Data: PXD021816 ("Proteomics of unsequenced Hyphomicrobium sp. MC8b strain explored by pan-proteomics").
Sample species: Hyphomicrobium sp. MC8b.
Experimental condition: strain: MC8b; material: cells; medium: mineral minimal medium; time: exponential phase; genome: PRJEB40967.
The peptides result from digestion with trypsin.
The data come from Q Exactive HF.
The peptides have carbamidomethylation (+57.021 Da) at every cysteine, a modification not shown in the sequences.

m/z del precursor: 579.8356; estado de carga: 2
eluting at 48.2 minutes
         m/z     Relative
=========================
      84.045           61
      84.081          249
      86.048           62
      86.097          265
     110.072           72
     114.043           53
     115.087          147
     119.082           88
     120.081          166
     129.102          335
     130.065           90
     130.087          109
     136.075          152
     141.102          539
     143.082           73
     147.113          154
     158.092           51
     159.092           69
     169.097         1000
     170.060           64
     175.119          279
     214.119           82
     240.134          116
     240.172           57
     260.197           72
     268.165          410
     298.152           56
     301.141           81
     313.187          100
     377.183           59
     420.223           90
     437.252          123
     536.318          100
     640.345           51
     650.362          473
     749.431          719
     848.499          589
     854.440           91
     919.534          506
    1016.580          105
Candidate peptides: {"AAPAVVNVYVR": 0.99}
Modified residues: none; Formula: C53H87N15O14; Error: +0.8 ppm; Matched intensity: 72%; Bonds covered: 8 of 10; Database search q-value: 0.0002; Observed mass: 1157.657 Da; Stretches of unproven order: Y9-V10
Interpreted peaks: y1+ = 175.12; y3+ = 437.25; y4+ = 536.32; y5+ = 650.36; y6+ = 749.43; y7+ = 848.50; y8+ = 919.53; y9+ = 1016.58; b2+ = 143.08; b3+ = 240.13; y1-NH3+ = 158.09; y3-NH3+ = 420.22; a2+ = 115.09; int AP-CO = 141.10; int AP = 169.10; int VN = 214.12; int PAV = 268.17; int VVN = 313.19; int NVY = 377.18; imm(Y) = 136.08